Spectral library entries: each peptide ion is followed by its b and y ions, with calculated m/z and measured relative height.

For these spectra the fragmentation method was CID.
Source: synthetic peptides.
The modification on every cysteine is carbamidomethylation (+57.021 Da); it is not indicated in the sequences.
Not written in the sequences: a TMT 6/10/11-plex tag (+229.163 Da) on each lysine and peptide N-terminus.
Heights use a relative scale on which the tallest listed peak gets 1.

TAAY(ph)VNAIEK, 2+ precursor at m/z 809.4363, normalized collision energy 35
> (331.218 0.470) = b1+
> (376.276 0.960) = y1+
> (402.255 0.560) = b2+
> (473.292 0.390) = b3+
> (505.318 1.000) = y2+
> (618.402 0.570) = y3+
> (644.331 0.020) = y9++
> (689.440 0.470) = y4+
> (716.322 0.420) = b4+
> (803.482 0.200) = y5+
> (815.390 0.130) = b5+
> (902.551 0.530) = y6+
> (929.433 0.350) = b6+
> (1000.470 0.470) = b7+
> (1113.554 0.670) = b8+
> (1145.581 0.370) = y7+
> (1216.618 0.770) = y8+
> (1242.597 0.680) = b9+
> (1287.655 0.550) = y9+

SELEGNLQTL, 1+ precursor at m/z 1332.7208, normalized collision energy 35
> (446.245 0.120) = b2+
> (559.329 0.140) = b3+
> (688.371 0.390) = b4+
> (745.393 0.120) = b5+
> (859.436 0.630) = b6+
> (887.483 0.020) = y8+
> (972.520 0.660) = b7+
> (1100.578 1.000) = b8+
> (1201.626 0.490) = b9+

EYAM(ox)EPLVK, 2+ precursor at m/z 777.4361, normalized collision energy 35
> (359.213 0.333) = b1+
> (376.276 0.500) = y1+
> (522.276 0.333) = b2+
> (593.313 0.333) = b3+
> (685.481 1.000) = y4+
> (814.524 0.167) = y5+
> (869.391 0.500) = b5+
> (1178.596 0.333) = b8+
> (1195.659 0.167) = y8+

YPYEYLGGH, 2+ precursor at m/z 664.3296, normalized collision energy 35
> (213.098 0.100) = y2+
> (270.120 0.280) = y3+
> (383.204 0.160) = y4+
> (393.234 0.270) = b1+
> (490.286 0.010) = b2+
> (546.267 0.270) = y5+
> (653.350 0.070) = b3+
> (675.310 0.020) = y6+
> (782.392 0.490) = b4+
> (838.373 0.010) = y7+
> (935.426 0.320) = y8+
> (945.456 0.500) = b5+
> (1058.540 0.710) = b6+
> (1115.561 0.410) = b7+
> (1172.583 1.000) = b8+

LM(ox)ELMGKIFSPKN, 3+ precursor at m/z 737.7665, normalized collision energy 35
> (587.371 0.667) = y3+
> (639.372 0.667) = b7++
> (674.403 0.667) = y4+
> (674.921 0.667) = y8++
> (695.914 1.000) = b8++
> (769.448 0.667) = b9++
> (796.984 0.667) = y10++
> (812.964 0.667) = b10++
> (821.472 0.667) = y5+
> (934.556 0.333) = y6+